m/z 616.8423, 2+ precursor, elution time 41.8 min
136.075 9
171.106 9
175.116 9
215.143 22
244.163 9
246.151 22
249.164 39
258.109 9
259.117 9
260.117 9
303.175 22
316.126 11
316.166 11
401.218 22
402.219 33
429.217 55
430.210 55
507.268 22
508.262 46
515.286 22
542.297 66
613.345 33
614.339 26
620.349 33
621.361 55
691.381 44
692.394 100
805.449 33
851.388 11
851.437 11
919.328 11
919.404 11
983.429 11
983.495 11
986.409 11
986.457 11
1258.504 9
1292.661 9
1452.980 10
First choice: [Gln->pyro-Glu]-QFGLLAIGFQR
Chance of being right: 0.99
Modifications: cyclisation to pyroglutamate on the N-terminus; Theoretical neutral mass: 1231.6713 Da; Precursor error: -1.1 ppm; Intensity explained: 33%; Precursor neutral mass: 1231.670 Da
Annotation:
- 175.12: y1
- 303.18: y2
- 316.13: b3
- 401.22: a4
- 429.22: b4
- 507.27: y4
- 542.30: b5
- 613.35: b6
- 620.35: y5
- 691.38: y6

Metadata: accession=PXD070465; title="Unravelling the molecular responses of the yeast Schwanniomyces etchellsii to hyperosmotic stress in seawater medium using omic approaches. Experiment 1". Recorded for this sample: organism: Schwanniomyces etchellsii; strain: CECT 11406; material: yeast cells. The protease here was trypsin. What were the spectra measured on? TripleTOF 6600+.